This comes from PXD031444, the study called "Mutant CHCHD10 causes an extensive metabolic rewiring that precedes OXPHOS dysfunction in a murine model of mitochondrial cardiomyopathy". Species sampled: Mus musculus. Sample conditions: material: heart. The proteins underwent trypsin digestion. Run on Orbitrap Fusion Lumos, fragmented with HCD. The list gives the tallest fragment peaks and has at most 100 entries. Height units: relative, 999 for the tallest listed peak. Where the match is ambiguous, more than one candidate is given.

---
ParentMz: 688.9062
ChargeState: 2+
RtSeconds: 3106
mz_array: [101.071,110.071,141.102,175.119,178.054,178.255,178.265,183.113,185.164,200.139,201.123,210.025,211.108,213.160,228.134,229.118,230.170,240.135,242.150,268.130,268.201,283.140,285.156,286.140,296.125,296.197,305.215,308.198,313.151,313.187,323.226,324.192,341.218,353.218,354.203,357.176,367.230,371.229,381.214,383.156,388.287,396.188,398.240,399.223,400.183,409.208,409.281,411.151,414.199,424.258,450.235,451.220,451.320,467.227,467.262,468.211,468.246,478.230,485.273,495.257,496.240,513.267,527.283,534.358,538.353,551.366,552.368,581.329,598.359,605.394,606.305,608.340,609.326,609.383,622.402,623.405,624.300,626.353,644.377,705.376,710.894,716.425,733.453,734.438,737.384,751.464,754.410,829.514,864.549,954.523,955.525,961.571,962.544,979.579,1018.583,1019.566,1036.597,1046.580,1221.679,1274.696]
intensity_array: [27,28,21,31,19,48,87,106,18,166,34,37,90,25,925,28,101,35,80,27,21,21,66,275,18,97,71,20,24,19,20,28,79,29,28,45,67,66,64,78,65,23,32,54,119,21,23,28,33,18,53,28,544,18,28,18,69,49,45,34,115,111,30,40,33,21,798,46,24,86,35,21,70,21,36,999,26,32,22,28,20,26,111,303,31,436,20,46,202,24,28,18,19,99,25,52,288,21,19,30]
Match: LNIGDLQATK(tmtpro)
How sure: near certain, 99%
Not ruled out: -
PTMs: a TMTpro tag on K10 | Molecular formula: C54[13C]7H106N14[15N]2O19 | Calculated mass: 1375.7996 Da | Share of listed intensity explained: 77% | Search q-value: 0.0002 | Protein match: 26S proteasome non-ATPase regulatory subunit 13 (Psmd13, Q9WVJ2)
Ions assigned: 451.320 y(1), 552.368 y(2), 623.405 y(3), 751.464 y(4), 864.549 y(5), 979.579 y(6), 1036.597 y(7), 228.134 b(2), 341.218 b(3), 398.240 b(4), 513.267 b(5), 626.353 b(6), 754.410 b(7), 534.358 y(2)-H2O, 605.394 y(3)-H2O, 733.453 y(4)-H2O, 734.438 y(4)-NH3, 961.571 y(6)-H2O, 962.544 y(6)-NH3, 1018.583 y(7)-H2O, 1019.566 y(7)-NH3, 211.108 b(2)-NH3, 324.192 b(3)-NH3, 381.214 b(4)-NH3, 495.257 b(5)-H2O, 496.240 b(5)-NH3, 608.340 b(6)-H2O, 609.326 b(6)-NH3, 737.384 b(7)-NH3, 200.139 a(2), 485.273 a(5), 598.359 a(6), 201.123 internal DL-CO, 229.118 internal DL, 242.150 internal LQ, 285.156 internal NIG, 286.140 internal IGD, 313.187 internal LQA, 357.176 internal DLQ, 399.223 internal IGDL, 400.183 internal NIGD, 414.199 internal GDLQ, 101.071 immonium Q, 305.215 tag ion